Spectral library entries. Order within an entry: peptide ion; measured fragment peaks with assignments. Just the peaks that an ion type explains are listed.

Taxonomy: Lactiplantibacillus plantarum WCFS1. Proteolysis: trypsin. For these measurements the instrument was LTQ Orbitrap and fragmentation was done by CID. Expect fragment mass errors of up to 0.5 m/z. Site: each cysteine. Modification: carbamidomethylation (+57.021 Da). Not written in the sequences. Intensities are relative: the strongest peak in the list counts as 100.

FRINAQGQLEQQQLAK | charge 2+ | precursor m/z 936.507
531.14, int 21 = b4
602.40, int 18 = b5
698.28, int 17 = y6-NH3
715.31, int 30 = y6
730.27, int 53 = b6
771.46, int 20 = b13^2+
787.52, int 17 = b7
844.42, int 18 = y7
863.13, int 22 = y15^2+
915.42, int 49 = b8
927.81, int 94 = precursor-H2O^2+
1028.48, int 45 = b9
1029.33, int 21 = b9 isotope
1157.50, int 100 = b10
1158.61, int 26 = b10 isotope
1285.64, int 39 = b11
1286.68, int 29 = b11 isotope
1413.60, int 40 = b12
1414.79, int 38 = b12 isotope
1541.75, int 33 = b13
1542.69, int 17 = b13 isotope
1654.79, int 52 = b14
1655.73, int 28 = b14 isotope
Confidence: 0.99

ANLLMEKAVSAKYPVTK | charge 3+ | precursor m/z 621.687
186.18, int 10 = b2
299.23, int 10 = b3
444.38, int 13 = y4
447.44, int 7 = y8^2+
560.13, int 20 = y15^3+
596.70, int 24 = y11^2+
598.21, int 19 = y16^3+
607.41, int 25 = y5
660.98, int 16 = y12^2+
726.50, int 82 = y13^2+
735.46, int 7 = y6
774.15, int 8 = y14-H2O^2+
782.92, int 100 = y14^2+
808.40, int 10 = b15^2+
839.57, int 44 = y15^2+
875.58, int 9 = y8-H2O
893.68, int 10 = y8
Confidence: 0.99

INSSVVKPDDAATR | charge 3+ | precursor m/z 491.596
228.15, int 15 = b2
276.19, int 7 = y2
347.40, int 12 = y3
373.23, int 13 = y7^2+
437.46, int 25 = y8^2+
485.65, int 32 = precursor-H2O^3+
536.43, int 55 = y10^2+
623.51, int 100 = y12^2+
680.39, int 29 = y13^2+
745.23, int 23 = y7
Confidence: 0.99